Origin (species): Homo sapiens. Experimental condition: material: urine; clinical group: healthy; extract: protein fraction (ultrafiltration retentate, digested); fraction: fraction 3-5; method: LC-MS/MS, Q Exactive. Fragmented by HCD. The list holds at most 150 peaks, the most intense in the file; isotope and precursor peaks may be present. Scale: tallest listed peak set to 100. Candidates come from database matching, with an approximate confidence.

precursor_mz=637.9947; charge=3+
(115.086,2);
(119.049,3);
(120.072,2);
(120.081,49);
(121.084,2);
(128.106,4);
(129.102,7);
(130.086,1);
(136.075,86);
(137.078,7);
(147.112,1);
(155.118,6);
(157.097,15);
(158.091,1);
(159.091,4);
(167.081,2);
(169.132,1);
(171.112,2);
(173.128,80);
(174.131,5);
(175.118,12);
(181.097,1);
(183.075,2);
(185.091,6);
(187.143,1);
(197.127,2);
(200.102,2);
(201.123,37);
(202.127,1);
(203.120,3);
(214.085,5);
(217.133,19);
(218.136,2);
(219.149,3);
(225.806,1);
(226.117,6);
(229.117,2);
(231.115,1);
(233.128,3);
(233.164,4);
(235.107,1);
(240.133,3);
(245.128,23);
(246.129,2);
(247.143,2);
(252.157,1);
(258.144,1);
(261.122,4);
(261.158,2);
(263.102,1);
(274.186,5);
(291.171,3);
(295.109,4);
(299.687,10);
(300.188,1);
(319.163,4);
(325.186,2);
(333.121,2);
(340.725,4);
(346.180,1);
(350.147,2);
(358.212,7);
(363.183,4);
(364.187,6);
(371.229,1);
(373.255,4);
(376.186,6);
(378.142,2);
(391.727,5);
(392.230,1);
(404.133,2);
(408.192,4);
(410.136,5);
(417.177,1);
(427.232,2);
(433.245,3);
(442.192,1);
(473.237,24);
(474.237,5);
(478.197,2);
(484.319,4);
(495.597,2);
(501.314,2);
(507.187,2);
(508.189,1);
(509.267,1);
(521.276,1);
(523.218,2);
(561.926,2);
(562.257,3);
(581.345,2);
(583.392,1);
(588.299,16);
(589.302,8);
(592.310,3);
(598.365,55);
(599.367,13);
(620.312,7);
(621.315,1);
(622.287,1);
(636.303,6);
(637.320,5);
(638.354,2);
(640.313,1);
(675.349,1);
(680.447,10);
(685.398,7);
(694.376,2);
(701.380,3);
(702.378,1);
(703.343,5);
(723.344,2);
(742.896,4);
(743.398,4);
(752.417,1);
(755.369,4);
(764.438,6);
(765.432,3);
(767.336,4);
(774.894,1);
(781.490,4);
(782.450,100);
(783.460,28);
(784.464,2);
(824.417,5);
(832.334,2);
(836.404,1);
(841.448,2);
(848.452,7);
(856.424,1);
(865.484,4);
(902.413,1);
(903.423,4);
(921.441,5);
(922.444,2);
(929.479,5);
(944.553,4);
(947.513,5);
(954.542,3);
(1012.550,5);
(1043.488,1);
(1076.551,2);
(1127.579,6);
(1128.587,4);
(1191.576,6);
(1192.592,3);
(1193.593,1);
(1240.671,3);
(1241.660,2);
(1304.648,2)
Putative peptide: SIYPFLDFM(+15.99)PSPQVVR (confidence 0.99)
Mods: oxidation on M9
Monoisotopic mass: 1910.9601 Da
Bond coverage: 13 of 15
Precursor neutral mass: 1910.962 Da
Residues the ladder does not order: S1-I2, P4-F5
Matched peaks:
m/z 175.118: y1
m/z 274.186: y2
m/z 373.255: y3
m/z 501.314: y4
m/z 598.365: y5
m/z 299.687: y5++
m/z 685.398: y6
m/z 782.450: y7
m/z 391.727: y7++
m/z 929.479: y8
m/z 1076.551: y9
m/z 1191.576: y10
m/z 1304.648: y11
m/z 774.894: y13++
m/z 856.424: y14++
m/z 201.123: b2
m/z 364.187: b3
m/z 158.091: y1-NH3
m/z 581.345: y5-NH3
m/z 291.171: y5-NH3++
m/z 764.438: y7-H2O
m/z 865.484: y8-CH4SO
m/z 1012.550: y9-CH4SO
m/z 1127.579: y10-CH4SO
m/z 1240.671: y11-CH4SO
m/z 742.896: y13-CH4SO++
m/z 346.180: b3-H2O
m/z 173.128: a2
m/z 157.097: int PS-CO
m/z 167.081: int PS-H2O
m/z 185.091: int PS
m/z 217.133: int PF-CO
m/z 226.117: int PQ
m/z 229.117: int LD
m/z 233.128: int YP-CO
m/z 233.164: int FL-CO
m/z 235.107: int DF-CO
m/z 245.128: int PF
m/z 261.122: int YP
m/z 261.158: int FL
m/z 263.102: int DF
m/z 295.109: int FM(+15.99)
m/z 325.186: int PQV
m/z 358.212: int PFL
m/z 376.186: int FLD
m/z 408.192: int YPF
m/z 410.136: int DFM(+15.99)
m/z 473.237: int PFLD
m/z 507.187: int DFM(+15.99)P
m/z 509.267: int PSPQV
m/z 521.276: int IYPF
m/z 523.218: int LDFM(+15.99)
m/z 767.336: int PFLDFM(+15.99)
m/z 120.081: imm(F)
m/z 136.075: imm(Y)
m/z 121.084: imm(F) 13C
m/z 137.078: imm(Y) 13C
m/z 174.131: a2 13C
m/z 202.127: b2 13C
m/z 218.136: int PF-CO 13C
m/z 246.129: int PF 13C
m/z 300.188: y5++ 13C
m/z 392.230: y7++ 13C
m/z 474.237: int PFLD 13C
m/z 508.189: int DFM(+15.99)P 13C
m/z 599.367: y5 13C
m/z 743.398: y13-CH4SO++ 13C
m/z 1128.587: y10-CH4SO 13C